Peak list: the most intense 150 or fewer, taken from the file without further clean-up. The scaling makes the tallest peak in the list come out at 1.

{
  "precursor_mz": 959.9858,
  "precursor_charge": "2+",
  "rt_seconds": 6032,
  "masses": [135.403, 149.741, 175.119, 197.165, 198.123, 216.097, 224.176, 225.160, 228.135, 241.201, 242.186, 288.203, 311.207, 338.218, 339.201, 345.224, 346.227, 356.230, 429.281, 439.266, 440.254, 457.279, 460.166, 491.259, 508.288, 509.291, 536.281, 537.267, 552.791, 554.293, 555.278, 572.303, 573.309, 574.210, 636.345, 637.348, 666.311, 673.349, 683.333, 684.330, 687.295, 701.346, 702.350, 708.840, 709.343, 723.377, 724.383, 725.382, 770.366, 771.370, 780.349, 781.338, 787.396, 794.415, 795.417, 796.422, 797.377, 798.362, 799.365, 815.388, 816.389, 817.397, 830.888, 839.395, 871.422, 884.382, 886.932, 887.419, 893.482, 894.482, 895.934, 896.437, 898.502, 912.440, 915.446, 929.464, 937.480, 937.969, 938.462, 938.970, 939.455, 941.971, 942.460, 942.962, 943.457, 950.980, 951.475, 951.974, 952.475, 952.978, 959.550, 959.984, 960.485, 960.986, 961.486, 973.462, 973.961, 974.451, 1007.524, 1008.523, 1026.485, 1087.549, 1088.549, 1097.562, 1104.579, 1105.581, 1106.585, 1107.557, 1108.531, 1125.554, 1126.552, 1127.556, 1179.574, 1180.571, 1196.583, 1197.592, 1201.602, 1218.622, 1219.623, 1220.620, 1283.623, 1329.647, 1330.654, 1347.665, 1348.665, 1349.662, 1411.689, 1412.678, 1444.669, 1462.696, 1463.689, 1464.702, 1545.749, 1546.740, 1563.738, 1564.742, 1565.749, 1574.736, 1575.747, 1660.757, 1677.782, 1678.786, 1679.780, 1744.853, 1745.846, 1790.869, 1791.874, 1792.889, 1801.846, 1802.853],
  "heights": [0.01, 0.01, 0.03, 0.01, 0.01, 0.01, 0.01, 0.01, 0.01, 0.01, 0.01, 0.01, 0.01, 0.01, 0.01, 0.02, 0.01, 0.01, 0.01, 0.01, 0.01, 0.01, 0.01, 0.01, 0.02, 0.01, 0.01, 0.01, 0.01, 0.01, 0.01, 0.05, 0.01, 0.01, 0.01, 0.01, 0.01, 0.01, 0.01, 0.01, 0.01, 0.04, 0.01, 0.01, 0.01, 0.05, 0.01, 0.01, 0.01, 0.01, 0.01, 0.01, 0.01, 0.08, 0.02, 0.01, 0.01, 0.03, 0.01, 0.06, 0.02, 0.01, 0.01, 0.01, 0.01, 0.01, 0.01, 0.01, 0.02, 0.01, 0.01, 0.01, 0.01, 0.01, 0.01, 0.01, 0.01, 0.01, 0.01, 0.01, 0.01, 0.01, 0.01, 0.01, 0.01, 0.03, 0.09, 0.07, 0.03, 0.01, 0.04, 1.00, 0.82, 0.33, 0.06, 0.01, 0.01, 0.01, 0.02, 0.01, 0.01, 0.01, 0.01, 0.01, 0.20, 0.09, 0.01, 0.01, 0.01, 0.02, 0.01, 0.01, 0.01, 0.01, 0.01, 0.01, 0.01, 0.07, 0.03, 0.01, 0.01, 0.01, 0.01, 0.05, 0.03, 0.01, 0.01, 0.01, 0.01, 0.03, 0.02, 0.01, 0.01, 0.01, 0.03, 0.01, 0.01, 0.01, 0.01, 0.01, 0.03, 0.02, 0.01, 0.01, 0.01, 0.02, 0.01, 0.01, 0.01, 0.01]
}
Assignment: KLNTDENPNVASQYGIR [99%]
PTMs: none | Backbone bonds with an ion: 16 of 16 | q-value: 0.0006 | Neutral mass: 1917.957 Da | Residues the ladder does not order: none
Peaks accounted for: y(1) 175.119, y(2) 288.203, y(3) 345.224, y(4) 508.288, y(5) 636.345, y(6) 723.377, y(7) 794.415, y(8) 893.482, y(9) 1007.524, y(10) 1104.579, y(10)^2 552.791, y(11) 1218.622, y(12) 1347.665, y(13) 1462.696, y(14) 1563.738, y(15) 1677.782, y(15)^2 839.395, y(16) 1790.869, y(16)^2 895.934, b(2) 242.186, b(3) 356.230, b(4) 457.279, b(5) 572.303, b(6) 701.346, b(7) 815.388, b(8) 912.440, b(9) 1026.485, b(10) 1125.554, b(11) 1196.583, b(12) 1283.623, b(13) 1411.689, b(14) 1574.736, b(16) 1744.853, y(4)-NH3 491.259, y(10)-NH3 1087.549, y(11)-NH3 1201.602, y(12)-H2O 1329.647, y(13)-H2O 1444.669, y(15)-NH3 1660.757, y(15)-NH3^2 830.888, y(16)-H2O^2 886.932, y(16)-NH3^2 887.419, b(2)-H2O 224.176, b(2)-NH3 225.160, b(3)-H2O 338.218, b(3)-NH3 339.201, b(4)-H2O 439.266, b(4)-NH3 440.254, b(5)-H2O 554.293, b(5)-NH3 555.278, b(6)-H2O 683.333, b(7)-H2O 797.377, b(7)-NH3 798.362, b(10)-NH3 1108.531, b(11)-NH3 1179.574, a(4) 429.281, a(6) 673.349, a(7) 787.396, a(10) 1097.562, a(14) 1546.740, prec-H2O^2 950.980, prec-NH3^2 951.475, prec^2 959.984, internal NT 216.097, internal LN 228.135, internal NTDE 460.166, y(3) iso1 346.227, y(4) iso1 509.291, b(5) iso1 573.309, y(5) iso1 637.348, b(6)-H2O iso1 684.330, b(6) iso1 702.350, y(6) iso1 724.383, y(6) iso2 725.382, y(7) iso1 795.417, y(7) iso2 796.422, b(7)-NH3 iso1 799.365, b(7) iso1 816.389, b(7) iso2 817.397, y(8) iso1 894.482, y(16)^2 iso1 896.437, prec-NH3^2 iso1 951.974, prec-NH3^2 iso2 952.475, prec-NH3^2 iso3 952.978, prec^2 iso1 960.485, prec^2 iso2 960.986, prec^2 iso3 961.486, y(9) iso1 1008.523, y(10)-NH3 iso1 1088.549, y(10) iso1 1105.581, y(10) iso2 1106.585, b(10) iso1 1126.552, b(10) iso2 1127.556, b(11)-NH3 iso1 1180.571, b(11) iso1 1197.592, y(11) iso1 1219.623, y(11) iso2 1220.620, y(12)-H2O iso1 1330.654, y(12) iso1 1348.665, y(12) iso2 1349.662, b(13) iso1 1412.678, y(13) iso1 1463.689, y(13) iso2 1464.702, y(14) iso1 1564.742, y(14) iso2 1565.749, b(14) iso1 1575.747, y(15) iso1 1678.786, y(15) iso2 1679.780, b(16) iso1 1745.846, y(16) iso1 1791.874, y(16) iso2 1792.889

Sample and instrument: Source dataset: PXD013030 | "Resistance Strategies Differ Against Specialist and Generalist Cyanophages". Recorded for this sample: organism: Synechococcus; treatment: cyanophage infection. The protease used was trypsin. MS/MS on Q Exactive, fragmentation by HCD.